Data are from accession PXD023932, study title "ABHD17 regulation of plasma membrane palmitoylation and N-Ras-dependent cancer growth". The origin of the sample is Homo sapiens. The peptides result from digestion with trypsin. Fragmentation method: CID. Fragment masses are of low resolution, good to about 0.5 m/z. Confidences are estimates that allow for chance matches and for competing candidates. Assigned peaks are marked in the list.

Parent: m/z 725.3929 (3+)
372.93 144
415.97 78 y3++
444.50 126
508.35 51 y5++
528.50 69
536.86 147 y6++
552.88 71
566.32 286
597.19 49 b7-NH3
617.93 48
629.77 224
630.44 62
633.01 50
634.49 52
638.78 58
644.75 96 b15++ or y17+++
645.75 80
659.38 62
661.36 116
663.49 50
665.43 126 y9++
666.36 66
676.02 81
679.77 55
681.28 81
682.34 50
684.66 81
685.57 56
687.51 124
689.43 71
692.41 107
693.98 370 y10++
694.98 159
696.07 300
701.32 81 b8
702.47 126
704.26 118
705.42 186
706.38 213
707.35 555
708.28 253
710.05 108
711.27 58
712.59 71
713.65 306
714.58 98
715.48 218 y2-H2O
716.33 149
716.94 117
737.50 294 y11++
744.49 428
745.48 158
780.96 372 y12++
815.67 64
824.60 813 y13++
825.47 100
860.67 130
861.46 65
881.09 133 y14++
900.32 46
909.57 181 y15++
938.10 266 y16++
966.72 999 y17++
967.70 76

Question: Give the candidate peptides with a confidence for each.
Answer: NQGGGLSSSGAGEGQGPK[+229.1629]K[+229.1629]
Confidence in the match: 0.99
Alternatives: none in contention

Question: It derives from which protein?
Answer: Bifunctional glutamate/proline--tRNA ligase (EPRS1, P07814), residues 992 to 1010.

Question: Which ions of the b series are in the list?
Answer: b8.

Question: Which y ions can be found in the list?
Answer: y3, y5, y6, y9, y10, y11, y12, y13, y14, y15, y16 and y17.

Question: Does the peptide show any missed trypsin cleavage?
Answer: 1 missed, following K18.